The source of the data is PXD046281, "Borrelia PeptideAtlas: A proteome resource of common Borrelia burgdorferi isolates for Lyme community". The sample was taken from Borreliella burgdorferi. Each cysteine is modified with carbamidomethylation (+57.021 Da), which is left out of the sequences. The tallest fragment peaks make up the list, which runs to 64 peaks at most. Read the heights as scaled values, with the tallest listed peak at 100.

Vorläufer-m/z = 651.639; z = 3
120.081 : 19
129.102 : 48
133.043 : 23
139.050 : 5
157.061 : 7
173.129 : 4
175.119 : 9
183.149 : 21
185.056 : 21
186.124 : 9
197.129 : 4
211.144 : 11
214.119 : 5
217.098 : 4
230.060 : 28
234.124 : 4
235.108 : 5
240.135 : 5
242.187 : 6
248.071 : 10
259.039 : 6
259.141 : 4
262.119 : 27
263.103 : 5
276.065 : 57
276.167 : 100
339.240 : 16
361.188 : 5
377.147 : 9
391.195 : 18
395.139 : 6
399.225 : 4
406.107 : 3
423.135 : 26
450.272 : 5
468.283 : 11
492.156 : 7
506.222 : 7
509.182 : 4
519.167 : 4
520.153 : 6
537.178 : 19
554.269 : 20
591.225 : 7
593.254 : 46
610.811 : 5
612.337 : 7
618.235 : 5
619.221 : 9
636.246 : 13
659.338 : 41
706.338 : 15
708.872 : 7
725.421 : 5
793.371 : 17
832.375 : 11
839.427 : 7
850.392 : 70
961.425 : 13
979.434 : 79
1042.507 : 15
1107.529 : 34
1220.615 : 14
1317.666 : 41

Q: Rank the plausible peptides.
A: CDFNVPLKEGSISDDTR
Confidence in the match: 0.99
Lower-ranked matches: none close

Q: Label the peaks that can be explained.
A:
* 276.167 = y2
* 979.434 = y9
* 850.392 = y8
* 276.065 = b2
* 593.254 = y5
* 659.338 = y12²⁺
* 1317.666 = y12
* 1107.529 = y10
* 262.119 = int FN
* 423.135 = b3
* 133.043 = a1
* 183.149 = int PL-CO
* 554.269 = y10²⁺
* 120.081 = Imm-F
* 537.178 = b4
* 391.195 = y3
* 793.371 = y7
* 339.240 = int PLK
* 706.338 = y6
* 1220.615 = y11
* 961.425 = y9-H2O
* 636.246 = b5
* 832.375 = y8-H2O
* 211.144 = int PL
* 468.283 = int PLKE
* 248.071 = a2
* 186.124 = int NV-CO
* 619.221 = b5-NH3
* 377.147 = int DFN
* 175.119 = y1
* 506.222 = y4
* 612.337 = int PLKEGS
* 708.872 = y13²⁺
* 839.427 = y15²⁺
* 242.187 = int LK
* 395.139 = a3
* 520.153 = b4-NH3
* 263.103 = int DF
* 235.108 = int DF-CO
* 610.811 = y11²⁺
* 214.119 = int NV
* 361.188 = int FNV
* 618.235 = b5-H2O
* 509.182 = a4
* 234.124 = int FN-CO
* 519.167 = b4-H2O
* 259.141 = y2-NH3
* 197.129 = int VP

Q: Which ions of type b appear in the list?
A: b2, b3, b4 and b5.

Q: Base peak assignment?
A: The signal at m/z 276.167 is annotated y2: the last 2 residues (TR), charge 1+.